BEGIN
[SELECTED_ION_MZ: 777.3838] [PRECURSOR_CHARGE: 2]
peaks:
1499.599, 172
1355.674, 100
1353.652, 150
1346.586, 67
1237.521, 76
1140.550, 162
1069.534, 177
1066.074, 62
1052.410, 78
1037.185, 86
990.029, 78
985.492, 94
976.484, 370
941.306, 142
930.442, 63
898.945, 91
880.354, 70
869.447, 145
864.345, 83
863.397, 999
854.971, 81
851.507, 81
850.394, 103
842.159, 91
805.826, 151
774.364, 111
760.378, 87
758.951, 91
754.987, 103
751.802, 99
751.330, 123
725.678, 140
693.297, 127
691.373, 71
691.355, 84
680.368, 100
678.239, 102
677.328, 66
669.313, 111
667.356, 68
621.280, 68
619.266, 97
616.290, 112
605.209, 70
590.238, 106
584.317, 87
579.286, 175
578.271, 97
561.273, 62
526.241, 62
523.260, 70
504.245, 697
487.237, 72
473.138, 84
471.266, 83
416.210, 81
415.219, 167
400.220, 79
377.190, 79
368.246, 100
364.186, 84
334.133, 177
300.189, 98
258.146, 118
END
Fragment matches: 504.245 (y4) | 619.266 (y5) | 863.397 (y7) | 976.484 (y8) | 1353.652 (y11) | 677.328 (y11^2+) | 300.189 (b3) | 415.219 (b4) | 578.271 (b5) | 691.373 (b6) | 258.146 (y2-H2O) | 561.273 (y9-H2O^2+)
Leading candidate: SIVDYILMDPMEK
Confidence: 0.99
Formula: C69H112N14O22S2
Theoretical neutral mass: 1552.7517 Da
Bond coverage: 7 of 12
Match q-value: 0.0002
Precursor neutral mass: 1552.753 Da

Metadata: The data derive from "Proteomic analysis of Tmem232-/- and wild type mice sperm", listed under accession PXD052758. Species of origin: Mus musculus. Sample details: material: sperm from caudal epididymis; time: 8 weeks old; multiplexed genotypes: Tmem232 knockout and wild type. Digestion was done with trypsin. For these measurements the instrument was timsTOF Pro. These are deconvoluted peaks, so an ion of higher charge, the precursor included, can appear at its 1+ m/z.